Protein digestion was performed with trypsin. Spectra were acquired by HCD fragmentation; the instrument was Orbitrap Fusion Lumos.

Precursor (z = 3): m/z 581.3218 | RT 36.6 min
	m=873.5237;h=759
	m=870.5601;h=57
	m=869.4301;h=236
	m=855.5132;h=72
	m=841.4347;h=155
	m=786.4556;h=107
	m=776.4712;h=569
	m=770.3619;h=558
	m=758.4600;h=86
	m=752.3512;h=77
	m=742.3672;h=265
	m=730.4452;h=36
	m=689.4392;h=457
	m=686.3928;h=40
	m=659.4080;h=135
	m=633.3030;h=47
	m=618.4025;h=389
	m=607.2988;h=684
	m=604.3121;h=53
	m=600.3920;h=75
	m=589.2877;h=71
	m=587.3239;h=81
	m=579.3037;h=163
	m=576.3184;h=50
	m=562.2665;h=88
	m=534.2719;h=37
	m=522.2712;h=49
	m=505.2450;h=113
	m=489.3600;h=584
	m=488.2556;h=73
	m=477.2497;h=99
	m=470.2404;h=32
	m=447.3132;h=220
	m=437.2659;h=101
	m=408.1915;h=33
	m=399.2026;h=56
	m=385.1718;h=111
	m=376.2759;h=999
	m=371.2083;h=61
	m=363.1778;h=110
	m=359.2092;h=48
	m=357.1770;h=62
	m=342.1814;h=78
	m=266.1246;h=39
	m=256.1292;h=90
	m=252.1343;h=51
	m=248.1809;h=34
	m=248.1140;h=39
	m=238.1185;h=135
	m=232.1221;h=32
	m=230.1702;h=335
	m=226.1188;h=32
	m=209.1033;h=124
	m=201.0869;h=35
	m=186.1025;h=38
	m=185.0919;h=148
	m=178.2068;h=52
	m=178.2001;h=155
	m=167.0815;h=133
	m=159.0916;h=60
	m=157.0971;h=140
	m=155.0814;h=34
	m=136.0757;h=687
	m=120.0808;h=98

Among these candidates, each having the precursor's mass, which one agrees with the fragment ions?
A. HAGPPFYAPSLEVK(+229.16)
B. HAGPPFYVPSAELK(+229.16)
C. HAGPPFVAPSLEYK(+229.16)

The answer is HAGPPFYVPSAELK(+229.16), option B.

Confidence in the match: 99%
Matched peaks:
  376.2759 y1 +K(+229.16)
  489.3600 y2 +L
  618.4025 y3 +E
  689.4392 y4 +A
  776.4712 y5 +S
  873.5237 y6 +P
  437.2659 y6 2+
  209.1033 b2 +HA
  266.1246 b3 +G
  363.1778 b4 +P
  607.2988 b6 +PF
  770.3619 b7 +Y
  869.4301 b8 +V
  600.3920 y3-H2O
  758.4600 y5-H2O
  855.5132 y6-H2O
  248.1140 b3-H2O
  589.2877 b6-H2O
  752.3512 b7-H2O
  579.3037 a6
  742.3672 a7
  841.4347 a8
  155.0814 int. GP
  157.0971 int. PS-CO
  167.0815 int. PS-H2O
  185.0919 int. PS
  201.0869 int. AE
  226.1188 int. AGP
  238.1185 int. PSA-H2O
  252.1343 int. GPP
  256.1292 int. PSA
  342.1814 int. PPF
  385.1718 int. PSAE
  399.2026 int. GPPF
  408.1915 int. PFY
  505.2450 int. PPFY
  604.3121 int. PPFYV
  120.0808 F immonium
  136.0757 Y immonium
  230.1702 tag ion